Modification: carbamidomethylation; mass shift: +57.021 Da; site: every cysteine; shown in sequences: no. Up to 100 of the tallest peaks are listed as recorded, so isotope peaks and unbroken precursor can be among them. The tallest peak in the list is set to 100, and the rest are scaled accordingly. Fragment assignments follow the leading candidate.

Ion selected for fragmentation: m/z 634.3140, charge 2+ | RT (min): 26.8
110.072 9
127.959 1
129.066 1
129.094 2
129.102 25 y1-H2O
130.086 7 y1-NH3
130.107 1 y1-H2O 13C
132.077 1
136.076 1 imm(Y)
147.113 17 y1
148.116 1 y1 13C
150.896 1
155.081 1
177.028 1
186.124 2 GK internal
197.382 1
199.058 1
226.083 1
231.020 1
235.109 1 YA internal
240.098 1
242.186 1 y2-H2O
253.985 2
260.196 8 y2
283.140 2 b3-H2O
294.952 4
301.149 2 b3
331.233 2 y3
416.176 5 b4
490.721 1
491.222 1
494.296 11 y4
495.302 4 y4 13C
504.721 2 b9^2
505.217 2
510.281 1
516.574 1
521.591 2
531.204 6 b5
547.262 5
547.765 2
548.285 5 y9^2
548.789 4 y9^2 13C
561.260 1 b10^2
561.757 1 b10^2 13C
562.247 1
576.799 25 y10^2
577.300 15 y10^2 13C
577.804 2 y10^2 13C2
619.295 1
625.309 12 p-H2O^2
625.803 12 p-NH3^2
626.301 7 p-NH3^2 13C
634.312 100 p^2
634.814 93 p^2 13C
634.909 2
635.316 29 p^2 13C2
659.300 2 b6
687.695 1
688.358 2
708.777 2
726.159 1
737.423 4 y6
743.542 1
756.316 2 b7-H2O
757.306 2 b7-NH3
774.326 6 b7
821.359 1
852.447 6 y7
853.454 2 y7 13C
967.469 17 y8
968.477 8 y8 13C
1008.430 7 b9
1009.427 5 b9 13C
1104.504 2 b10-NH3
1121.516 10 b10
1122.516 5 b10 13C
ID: DGKDDKDYALK [secure]
Modifications: none; Explained intensity: 90%; Backbone bonds with an ion: 10 of 10; From protein: Cyclin-dependent kinase 8 (CDK8, P49336); Species: Homo sapiens; Measured neutral mass: 1266.613 Da

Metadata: The origin of the sample is Homo sapiens. The proteins had been digested by trypsin. The spectra were recorded with HCD fragmentation.